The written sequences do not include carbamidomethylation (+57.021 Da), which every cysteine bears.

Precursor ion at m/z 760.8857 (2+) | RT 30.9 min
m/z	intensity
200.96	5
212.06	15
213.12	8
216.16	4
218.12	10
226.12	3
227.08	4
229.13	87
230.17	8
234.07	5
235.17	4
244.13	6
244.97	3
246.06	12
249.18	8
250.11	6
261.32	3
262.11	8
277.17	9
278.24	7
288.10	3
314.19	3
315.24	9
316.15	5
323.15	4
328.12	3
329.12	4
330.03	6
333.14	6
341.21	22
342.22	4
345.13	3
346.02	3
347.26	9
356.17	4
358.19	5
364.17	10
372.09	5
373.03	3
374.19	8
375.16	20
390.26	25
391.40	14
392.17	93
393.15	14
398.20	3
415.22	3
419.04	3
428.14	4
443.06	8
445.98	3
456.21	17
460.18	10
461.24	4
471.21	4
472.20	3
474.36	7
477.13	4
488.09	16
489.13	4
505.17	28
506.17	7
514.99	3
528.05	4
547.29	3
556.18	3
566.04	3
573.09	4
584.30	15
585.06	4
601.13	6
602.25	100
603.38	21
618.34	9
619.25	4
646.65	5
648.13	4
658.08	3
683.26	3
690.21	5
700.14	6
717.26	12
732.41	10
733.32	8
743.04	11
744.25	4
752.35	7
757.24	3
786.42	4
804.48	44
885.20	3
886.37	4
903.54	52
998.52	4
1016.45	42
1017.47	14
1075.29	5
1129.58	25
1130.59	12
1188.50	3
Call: NNYLLVSDPDKDK (firm, 99%)
Molecular formula: C66H105N17O24
Calculated monoisotopic mass: 1519.7518 Da
Stretches of unproven order: V6-D8, P9-D10, D12-K13
Peak assignments:
ion	m/z
a2	200.96
b2-NH3	212.06
b2	229.13
y2-H2O	244.13
y2	262.11
a3	364.17
b3-H2O	374.19
b3-NH3	375.16
y3	390.26
b3	392.17
b3 13C	393.15
a4	477.13
b4-NH3	488.09
b4-NH3 13C	489.13
b4 or y4	505.17
y5-H2O	584.30
b5-NH3	601.13
y5	602.25
y5 13C	603.38
b5	618.34
b5 13C	619.25
y6 or b6	717.26
y7 or b7	804.48
y8-NH3	886.37
y8	903.54
y9	1016.45
y9 13C	1017.47
y10	1129.58
y10 13C	1130.59

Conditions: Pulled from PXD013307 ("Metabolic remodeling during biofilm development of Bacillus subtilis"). The biological source of the sample is Bacillus subtilis subsp. subtilis NCIB 3610 = ATCC 6051 = DSM 10. Conditions of this sample: strain: NCIB 3610; material: pellicle biofilm cells; time: 32 h. For digestion, trypsin was used. Ion dissociation was performed by HCD. Fragment m/z values are accurate only to about 0.5.